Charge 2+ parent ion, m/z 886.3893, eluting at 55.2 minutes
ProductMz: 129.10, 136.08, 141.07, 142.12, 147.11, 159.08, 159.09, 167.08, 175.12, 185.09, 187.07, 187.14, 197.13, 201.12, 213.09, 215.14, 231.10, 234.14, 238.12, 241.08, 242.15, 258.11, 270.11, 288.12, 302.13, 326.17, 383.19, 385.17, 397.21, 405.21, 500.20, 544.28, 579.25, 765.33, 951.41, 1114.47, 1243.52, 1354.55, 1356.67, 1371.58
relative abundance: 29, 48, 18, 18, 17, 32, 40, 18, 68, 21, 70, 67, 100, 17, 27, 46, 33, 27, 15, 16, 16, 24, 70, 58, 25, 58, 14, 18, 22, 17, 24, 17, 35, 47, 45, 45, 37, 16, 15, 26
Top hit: GETLQEYWWC[Propionamide]TER
Confidence: probable
Next best: none found
Modifications: propionamide on C10; Molecular formula: C79H110N20O25S; Theoretical neutral mass: 1770.7672 Da; Matched intensity: 72%; Neutral mass: 1770.764 Da; Residues the ladder does not order: G1-E2, T11-E12
Fragment ions: 136.08: Y immonium; 159.08: a_2; 159.09: W immonium; 175.12: y_1; 187.07: b_2; 187.14: internal TL-28; 197.13: internal TL-18; 213.09: internal ET-18; 215.14: internal TL; 231.10: internal ET; 242.15: internal LQ; 258.11: internal QE; 270.11: b_3-18; 288.12: b_3; 383.19: b_4-18; 405.21: y_3; 579.25: y_4; 765.33: y_5; 951.41: y_6; 1114.47: y_7; 1243.52: y_8; 1354.55: y_9-17; 1371.58: y_9

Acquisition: Digestion protease: trypsin. Frag. method: HCD.